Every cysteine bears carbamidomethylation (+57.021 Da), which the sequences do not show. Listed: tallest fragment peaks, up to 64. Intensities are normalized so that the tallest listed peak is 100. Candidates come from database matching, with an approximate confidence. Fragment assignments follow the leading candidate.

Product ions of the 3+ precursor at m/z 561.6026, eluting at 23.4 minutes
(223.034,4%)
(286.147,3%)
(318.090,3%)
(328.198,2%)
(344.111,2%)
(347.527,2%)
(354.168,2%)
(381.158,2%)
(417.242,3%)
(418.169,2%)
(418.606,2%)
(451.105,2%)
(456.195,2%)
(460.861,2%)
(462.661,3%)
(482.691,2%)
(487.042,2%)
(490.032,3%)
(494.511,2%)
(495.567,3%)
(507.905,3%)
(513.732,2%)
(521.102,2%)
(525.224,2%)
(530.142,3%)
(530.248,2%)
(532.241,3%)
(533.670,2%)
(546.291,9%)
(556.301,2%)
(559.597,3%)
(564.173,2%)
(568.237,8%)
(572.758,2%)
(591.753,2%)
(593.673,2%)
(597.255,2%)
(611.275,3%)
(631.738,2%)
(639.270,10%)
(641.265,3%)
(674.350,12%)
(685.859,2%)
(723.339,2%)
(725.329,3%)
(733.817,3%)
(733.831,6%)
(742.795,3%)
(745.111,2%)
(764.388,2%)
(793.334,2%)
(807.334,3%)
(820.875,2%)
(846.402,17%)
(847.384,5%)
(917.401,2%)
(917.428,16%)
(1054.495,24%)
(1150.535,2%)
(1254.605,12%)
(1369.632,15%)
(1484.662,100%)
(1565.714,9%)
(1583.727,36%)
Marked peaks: y3 +IER = 417.242; y4 +E = 546.291; y5 +Q = 674.350; y7 +GD = 846.402; y8 +A = 917.428; y9 +H = 1054.495; y11 +SL = 1254.605; y12 +D = 1369.632; y13 +D = 1484.662; y14 +V = 1583.727; y2-H2O = 286.147; y10-NH3 = 1150.535; y13-H2O^2 = 733.831; y14-H2O = 1565.714
Sequence: VVDDSLHAGDQEIER [confident, 99%]
Chemical formula: C69H111N21O28; Theoretical neutral mass: 1681.7907 Da; Share of listed intensity explained: 66%; Cleavages seen: 10 of 14; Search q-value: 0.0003; Species: Caulobacter vibrioides; Cleavage: one end was not made by the enzyme

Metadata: The analysed material came from Caulobacter vibrioides NA1000. Experimental condition: strain: NA1000; material: whole cells. Proteolysis: trypsin. Spectrometer: timsTOF Pro.